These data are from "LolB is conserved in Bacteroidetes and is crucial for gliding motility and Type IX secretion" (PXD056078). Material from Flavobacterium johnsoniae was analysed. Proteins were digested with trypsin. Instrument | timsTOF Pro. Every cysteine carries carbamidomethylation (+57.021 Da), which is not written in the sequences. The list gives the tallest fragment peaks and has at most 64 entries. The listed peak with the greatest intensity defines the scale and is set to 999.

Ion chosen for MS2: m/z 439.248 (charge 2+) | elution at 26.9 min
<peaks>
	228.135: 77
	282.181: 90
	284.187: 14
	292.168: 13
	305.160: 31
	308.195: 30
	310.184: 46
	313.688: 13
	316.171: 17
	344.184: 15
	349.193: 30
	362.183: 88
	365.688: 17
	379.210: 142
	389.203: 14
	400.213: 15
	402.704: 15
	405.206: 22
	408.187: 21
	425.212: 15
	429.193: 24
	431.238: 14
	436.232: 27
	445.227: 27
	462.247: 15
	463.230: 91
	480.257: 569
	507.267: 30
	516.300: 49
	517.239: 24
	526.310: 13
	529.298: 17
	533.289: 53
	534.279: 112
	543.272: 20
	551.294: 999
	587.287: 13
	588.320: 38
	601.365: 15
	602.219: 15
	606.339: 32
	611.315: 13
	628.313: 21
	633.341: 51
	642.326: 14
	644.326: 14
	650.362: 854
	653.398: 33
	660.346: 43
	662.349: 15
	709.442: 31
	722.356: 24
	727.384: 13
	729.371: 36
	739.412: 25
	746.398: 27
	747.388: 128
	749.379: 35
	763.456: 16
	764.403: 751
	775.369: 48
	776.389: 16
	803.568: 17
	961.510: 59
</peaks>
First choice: LNVATGFR [99%]
Molecular formula: C39H64N12O11 | Calculated mass: 876.4818 Da | Share of listed intensity explained: 72% | Cleavages seen: 5 of 7 | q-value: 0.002 | Order not fixed by the main ion series: G6-R8
Interpreted peaks:
<peaks>
	228.135: 77 [b2]
	282.181: 90 [?]
	284.187: 14 [?]
	292.168: 13 [?]
	305.160: 31 [y2-NH3]
	308.195: 30 [?]
	310.184: 46 [?]
	313.688: 13 [?]
	316.171: 17 [?]
	344.184: 15 [?]
	349.193: 30 [?]
	362.183: 88 [y3-NH3]
	365.688: 17 [?]
	379.210: 142 [y3]
	389.203: 14 [?]
	400.213: 15 [?]
	402.704: 15 [?]
	405.206: 22 [?]
	408.187: 21 [?]
	425.212: 15 [?]
	429.193: 24 [?]
	431.238: 14 [?]
	436.232: 27 [?]
	445.227: 27 [?]
	462.247: 15 [y4-H2O]
	463.230: 91 [y4-NH3]
	480.257: 569 [y4]
	507.267: 30 [?]
	516.300: 49 [?]
	517.239: 24 [?]
	526.310: 13 [?]
	529.298: 17 [?]
	533.289: 53 [y5-H2O]
	534.279: 112 [?]
	543.272: 20 [?]
	551.294: 999 [y5]
	587.287: 13 [?]
	588.320: 38 [?]
	601.365: 15 [?]
	602.219: 15 [?]
	606.339: 32 [?]
	611.315: 13 [?]
	628.313: 21 [?]
	633.341: 51 [y6-NH3]
	642.326: 14 [?]
	644.326: 14 [?]
	650.362: 854 [y6]
	653.398: 33 [?]
	660.346: 43 [?]
	662.349: 15 [?]
	709.442: 31 [?]
	722.356: 24 [?]
	727.384: 13 [?]
	729.371: 36 [?]
	739.412: 25 [?]
	746.398: 27 [y7-H2O]
	747.388: 128 [?]
	749.379: 35 [?]
	763.456: 16 [?]
	764.403: 751 [y7]
	775.369: 48 [?]
	776.389: 16 [?]
	803.568: 17 [?]
	961.510: 59 [?]
</peaks>